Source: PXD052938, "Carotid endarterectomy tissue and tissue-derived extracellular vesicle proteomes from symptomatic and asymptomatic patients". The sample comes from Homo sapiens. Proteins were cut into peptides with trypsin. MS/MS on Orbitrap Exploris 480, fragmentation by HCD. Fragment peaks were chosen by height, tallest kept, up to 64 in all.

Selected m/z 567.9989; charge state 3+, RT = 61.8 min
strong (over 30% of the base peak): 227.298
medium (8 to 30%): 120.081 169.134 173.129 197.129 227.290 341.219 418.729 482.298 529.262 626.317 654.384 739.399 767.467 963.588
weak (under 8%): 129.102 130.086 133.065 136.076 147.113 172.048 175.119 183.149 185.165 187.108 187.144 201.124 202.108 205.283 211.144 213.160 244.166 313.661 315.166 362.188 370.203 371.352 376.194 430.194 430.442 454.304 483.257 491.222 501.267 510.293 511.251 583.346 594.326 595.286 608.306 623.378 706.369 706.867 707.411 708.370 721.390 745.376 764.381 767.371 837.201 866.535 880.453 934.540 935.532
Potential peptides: {"EK[Carboxymethyl]NVPLPVIAELPPK": 0.70}
Neutral mass: 1700.975 Da
Peaks accounted for: 767.467 is y7 | 341.219 is y3 | 482.298 is y9^2+ | 739.399 is b6 | 529.262 is b4 | 654.384 is y6 | 963.588 is y9 | 197.129 is internal-VP | 418.729 is b7^2+ | 169.134 is internal-VP-CO | 626.317 is b5 | 147.113 is y1 | 129.102 is y1-H2O | 866.535 is y8 | 185.165 is internal-VI-CO | 583.346 is y5 | 501.267 is a4 | 430.194 is b3 | 244.166 is y2 | 313.661 is b5^2+ | 608.306 is b5-H2O | 211.144 is internal-PL | 510.293 is internal-PVIAE | 511.251 is b4-H2O | 130.086 is y1-NH3 | 623.378 is internal-PVIAEL | 454.304 is y4 | 183.149 is internal-PL-CO | 213.160 is internal-VI | 721.390 is b6-H2O | 370.203 is b6^2+